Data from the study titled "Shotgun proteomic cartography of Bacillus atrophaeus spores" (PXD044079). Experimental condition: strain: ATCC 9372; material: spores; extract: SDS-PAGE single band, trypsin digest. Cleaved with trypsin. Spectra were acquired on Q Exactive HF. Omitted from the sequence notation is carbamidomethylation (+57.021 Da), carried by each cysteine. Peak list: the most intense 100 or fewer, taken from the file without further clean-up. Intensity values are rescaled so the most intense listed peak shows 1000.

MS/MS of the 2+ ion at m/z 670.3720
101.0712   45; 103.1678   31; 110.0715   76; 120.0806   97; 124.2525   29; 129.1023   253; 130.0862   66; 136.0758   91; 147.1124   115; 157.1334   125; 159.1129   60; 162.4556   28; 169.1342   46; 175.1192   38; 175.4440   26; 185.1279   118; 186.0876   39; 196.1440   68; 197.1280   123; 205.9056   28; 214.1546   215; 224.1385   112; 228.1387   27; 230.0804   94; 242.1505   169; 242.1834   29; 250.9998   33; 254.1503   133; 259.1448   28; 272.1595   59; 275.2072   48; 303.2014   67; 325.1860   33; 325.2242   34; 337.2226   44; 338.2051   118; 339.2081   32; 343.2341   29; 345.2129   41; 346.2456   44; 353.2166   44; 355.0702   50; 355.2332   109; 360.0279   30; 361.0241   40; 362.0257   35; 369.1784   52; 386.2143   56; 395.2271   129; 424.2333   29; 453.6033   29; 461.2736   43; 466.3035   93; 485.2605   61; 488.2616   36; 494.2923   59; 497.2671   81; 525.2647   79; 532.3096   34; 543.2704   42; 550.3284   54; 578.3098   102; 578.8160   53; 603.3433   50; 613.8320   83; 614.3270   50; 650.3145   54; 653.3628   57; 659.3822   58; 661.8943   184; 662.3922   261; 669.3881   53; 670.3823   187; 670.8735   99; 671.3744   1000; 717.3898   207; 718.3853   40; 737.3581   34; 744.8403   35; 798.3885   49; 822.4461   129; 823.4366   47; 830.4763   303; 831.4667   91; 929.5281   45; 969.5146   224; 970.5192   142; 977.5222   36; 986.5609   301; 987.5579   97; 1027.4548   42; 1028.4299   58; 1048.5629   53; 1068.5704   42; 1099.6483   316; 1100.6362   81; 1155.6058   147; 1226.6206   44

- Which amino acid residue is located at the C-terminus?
  Lysine (K).

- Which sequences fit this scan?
  IASVFYNRLEK
Confidence: 0.99

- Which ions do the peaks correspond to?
  120.0806 (imm. F), 129.1023 (y1-H2O+), 130.0862 (y1-NH3+), 136.0758 (imm. Y), 147.1124 (y1+), 157.1334 (a2+), 185.1279 (b2+), 254.1503 (b3-H2O+), 272.1595 (b3+), 353.2166 (b4-H2O+), 485.2605 (y7++), 578.3098 (y9++), 578.8160 (y9++ M+1), 613.8320 (y10++), 659.3822 (y5+), 822.4461 (y6+), 969.5146 (y7+), 970.5192 (y7+ M+1), 1155.6058 (y9+)
Apparently also in the isolation window: QLLGVINAADAKK [z=2] - 242.1505 (b2+), 275.2072 (y2+), 346.2456 (y3+), 355.2332 (b3+), 461.2736 (y4+), 532.3096 (y5+), 603.3433 (y6+), 717.3898 (y7+), 830.4763 (y8+), 986.5609 (y10+), 1099.6483 (y11+)